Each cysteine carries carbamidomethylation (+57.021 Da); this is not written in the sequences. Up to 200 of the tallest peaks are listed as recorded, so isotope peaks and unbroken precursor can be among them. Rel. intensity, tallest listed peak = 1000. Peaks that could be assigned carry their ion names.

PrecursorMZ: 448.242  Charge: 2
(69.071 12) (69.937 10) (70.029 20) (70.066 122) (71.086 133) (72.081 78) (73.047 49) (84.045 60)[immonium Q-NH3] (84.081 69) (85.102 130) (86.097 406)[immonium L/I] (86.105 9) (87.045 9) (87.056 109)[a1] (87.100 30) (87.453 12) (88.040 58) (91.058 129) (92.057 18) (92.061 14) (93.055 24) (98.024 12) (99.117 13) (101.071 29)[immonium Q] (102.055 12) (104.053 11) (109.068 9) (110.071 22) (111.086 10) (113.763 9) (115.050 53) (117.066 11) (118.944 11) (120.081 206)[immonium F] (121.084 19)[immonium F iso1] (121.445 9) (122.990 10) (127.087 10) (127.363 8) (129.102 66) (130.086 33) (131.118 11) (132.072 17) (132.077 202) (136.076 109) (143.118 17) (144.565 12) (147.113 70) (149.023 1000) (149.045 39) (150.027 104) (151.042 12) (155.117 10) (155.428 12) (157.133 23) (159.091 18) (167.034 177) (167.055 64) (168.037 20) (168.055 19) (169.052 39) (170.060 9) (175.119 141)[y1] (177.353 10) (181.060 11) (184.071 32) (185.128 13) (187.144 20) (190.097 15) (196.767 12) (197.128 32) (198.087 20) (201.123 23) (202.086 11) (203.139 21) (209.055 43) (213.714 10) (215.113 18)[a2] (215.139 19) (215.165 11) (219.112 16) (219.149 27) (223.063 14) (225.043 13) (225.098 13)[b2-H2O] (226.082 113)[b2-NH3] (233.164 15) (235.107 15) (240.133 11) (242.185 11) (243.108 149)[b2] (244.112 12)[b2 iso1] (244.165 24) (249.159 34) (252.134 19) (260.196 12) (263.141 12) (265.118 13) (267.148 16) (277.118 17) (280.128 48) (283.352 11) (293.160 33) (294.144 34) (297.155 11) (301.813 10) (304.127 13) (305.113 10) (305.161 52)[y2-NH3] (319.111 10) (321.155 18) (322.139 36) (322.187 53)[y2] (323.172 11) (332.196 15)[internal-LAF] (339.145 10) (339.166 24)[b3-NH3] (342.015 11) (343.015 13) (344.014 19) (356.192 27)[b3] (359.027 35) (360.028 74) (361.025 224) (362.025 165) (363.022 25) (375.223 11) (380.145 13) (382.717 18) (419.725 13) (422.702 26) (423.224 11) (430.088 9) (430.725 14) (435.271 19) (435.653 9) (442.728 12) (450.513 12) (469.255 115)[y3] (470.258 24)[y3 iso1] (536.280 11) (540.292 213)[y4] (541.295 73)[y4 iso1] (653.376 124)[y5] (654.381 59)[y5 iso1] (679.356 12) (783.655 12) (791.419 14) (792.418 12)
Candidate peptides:
1. NQLAFFR [99%]
PTMs: none
Elemental formula: C42H62N12O10
Intensity explained: 30%
Bonds covered: 5 of 6
Neutral mass: 894.469 Da
Residues whose order the peaks leave open: N1-Q2

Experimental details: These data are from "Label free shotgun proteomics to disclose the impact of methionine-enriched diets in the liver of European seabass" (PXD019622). Species of origin: Dicentrarchus labrax. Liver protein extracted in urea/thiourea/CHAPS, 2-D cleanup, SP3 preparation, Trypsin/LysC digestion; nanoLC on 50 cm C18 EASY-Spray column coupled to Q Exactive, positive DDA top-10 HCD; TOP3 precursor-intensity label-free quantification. Recorded for this sample: material: liver; time: 85 days of feeding. Enzyme used for proteolysis: trypsin. These spectra were measured on Q Exactive.